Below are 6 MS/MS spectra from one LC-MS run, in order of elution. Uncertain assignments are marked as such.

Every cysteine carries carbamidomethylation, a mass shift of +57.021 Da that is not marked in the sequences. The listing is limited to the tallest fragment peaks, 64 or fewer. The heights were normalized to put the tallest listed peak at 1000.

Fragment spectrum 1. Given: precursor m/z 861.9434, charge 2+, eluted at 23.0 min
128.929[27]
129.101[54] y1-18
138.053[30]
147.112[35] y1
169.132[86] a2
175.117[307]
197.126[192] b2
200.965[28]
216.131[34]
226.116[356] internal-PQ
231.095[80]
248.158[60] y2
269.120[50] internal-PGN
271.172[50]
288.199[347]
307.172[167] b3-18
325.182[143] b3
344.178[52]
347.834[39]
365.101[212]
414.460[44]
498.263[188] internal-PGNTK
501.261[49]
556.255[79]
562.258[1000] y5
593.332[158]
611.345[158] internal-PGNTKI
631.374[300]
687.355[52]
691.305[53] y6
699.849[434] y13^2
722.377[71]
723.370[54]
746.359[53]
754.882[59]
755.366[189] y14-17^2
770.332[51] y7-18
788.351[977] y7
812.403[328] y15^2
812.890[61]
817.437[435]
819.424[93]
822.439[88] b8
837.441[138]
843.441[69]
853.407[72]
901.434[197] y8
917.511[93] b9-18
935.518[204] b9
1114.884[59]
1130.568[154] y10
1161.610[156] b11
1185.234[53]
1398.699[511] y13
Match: VPQPGNTKIPEPGCTK 0.99
Calculated monoisotopic mass: 1721.8771 Da

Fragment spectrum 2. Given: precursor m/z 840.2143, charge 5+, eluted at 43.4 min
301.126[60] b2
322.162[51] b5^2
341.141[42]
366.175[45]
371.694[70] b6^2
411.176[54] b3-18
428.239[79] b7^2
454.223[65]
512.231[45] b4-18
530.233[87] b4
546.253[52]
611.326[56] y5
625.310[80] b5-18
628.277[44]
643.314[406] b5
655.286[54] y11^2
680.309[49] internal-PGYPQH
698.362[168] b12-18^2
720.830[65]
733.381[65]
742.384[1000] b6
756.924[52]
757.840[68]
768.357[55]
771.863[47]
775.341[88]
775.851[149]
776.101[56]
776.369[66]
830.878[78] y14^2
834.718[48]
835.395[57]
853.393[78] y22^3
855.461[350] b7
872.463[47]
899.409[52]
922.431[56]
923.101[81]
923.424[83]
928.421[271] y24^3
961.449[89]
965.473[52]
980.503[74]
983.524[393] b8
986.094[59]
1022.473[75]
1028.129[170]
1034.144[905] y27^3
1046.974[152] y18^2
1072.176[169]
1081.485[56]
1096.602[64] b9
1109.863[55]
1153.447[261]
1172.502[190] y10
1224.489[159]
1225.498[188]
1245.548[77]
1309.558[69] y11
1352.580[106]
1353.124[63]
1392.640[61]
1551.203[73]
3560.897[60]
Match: HYQTLVIQLPGYPQHQTVTTTEITHHGTCQDVNHNK as its M+1 isotope 0.55 / HYQTLVIQLPGYPQ(deam)HQTVTTTEITHHGTCQDVNHNK 0.15 / HYQTLVIQLPGYPQHQ(deam)TVTTTEITHHGTCQDVNHNK 0.15

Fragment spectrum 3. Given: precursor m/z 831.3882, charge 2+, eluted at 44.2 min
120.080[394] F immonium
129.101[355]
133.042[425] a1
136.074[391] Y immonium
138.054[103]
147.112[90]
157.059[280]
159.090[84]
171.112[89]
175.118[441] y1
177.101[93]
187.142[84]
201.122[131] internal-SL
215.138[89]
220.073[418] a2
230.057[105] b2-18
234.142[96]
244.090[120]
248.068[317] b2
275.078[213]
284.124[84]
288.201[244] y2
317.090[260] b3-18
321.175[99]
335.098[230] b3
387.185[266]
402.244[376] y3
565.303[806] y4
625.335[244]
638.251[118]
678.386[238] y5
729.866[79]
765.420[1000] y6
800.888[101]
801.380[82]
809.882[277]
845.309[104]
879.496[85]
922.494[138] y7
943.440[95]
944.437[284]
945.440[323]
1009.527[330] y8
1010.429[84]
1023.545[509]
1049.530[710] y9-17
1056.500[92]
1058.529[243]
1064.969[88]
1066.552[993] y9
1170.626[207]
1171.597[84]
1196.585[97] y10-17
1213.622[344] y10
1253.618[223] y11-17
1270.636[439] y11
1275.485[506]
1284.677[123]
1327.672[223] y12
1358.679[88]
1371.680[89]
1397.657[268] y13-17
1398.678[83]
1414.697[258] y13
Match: CSSGGFGSR(cit)SLYNLR 0.99
Calculated monoisotopic mass: 1660.7628 Da

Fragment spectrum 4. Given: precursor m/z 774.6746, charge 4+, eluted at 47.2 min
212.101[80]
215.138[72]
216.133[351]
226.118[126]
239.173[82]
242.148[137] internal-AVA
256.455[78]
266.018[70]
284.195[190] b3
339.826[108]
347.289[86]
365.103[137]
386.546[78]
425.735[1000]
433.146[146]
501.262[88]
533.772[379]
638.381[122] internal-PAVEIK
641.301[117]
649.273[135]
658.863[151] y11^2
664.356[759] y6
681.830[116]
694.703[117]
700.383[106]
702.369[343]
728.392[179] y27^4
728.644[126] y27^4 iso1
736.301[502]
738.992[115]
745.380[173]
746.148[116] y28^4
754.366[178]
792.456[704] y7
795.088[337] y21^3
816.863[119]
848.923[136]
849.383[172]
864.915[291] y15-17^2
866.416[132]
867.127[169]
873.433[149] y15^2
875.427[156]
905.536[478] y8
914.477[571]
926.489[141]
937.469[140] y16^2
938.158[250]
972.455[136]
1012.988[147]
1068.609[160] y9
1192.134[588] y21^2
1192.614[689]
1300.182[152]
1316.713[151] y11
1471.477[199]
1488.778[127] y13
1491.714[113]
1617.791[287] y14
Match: IAVAAASKPAVEIKQEGDTFYIKTSTTVR as its M+1 isotope 0.90
Calculated monoisotopic mass: 3093.6710 Da

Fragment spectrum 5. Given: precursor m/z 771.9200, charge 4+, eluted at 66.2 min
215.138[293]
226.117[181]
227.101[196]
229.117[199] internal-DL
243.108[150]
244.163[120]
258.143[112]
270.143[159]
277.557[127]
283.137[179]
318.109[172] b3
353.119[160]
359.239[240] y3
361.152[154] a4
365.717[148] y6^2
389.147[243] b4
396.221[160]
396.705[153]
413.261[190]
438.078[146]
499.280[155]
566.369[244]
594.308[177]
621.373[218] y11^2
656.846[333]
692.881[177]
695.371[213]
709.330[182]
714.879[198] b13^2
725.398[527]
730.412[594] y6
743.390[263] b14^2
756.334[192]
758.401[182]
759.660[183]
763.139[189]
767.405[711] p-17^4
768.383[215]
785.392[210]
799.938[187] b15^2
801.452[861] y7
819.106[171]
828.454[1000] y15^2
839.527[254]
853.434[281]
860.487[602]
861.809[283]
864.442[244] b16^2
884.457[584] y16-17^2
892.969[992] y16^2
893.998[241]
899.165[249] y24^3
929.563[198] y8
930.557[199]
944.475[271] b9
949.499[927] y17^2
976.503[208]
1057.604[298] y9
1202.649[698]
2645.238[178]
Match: GEMALKDAKNKLEGLEDALQKAKQDLAR as its M+1 isotope 0.90
Calculated monoisotopic mass: 3082.6445 Da

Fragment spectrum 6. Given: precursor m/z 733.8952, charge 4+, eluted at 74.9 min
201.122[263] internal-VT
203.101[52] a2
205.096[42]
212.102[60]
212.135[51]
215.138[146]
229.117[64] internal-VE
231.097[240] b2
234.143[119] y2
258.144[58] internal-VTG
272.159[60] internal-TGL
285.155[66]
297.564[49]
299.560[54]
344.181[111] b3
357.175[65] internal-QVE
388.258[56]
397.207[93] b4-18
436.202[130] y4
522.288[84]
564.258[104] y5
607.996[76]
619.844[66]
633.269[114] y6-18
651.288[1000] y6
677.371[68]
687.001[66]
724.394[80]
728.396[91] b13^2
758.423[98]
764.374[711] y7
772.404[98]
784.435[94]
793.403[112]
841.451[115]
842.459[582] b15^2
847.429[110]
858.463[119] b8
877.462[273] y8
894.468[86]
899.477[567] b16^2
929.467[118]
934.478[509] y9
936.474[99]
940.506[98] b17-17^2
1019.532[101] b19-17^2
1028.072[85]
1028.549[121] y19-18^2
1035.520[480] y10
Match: TELADKVTKLQVELDNVTGLLSQSDSK as its M+1 isotope 0.90
Calculated monoisotopic mass: 2930.5448 Da

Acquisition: Material from Homo sapiens was analysed. Urine proteins processed on an MStern blot membrane plate, digested, analysed by LC-MS/MS on a Q Exactive with a 75 min gradient in DDA mode, 4 ul injection. Proteolysis was carried out with trypsin. Fragmentation mode: HCD.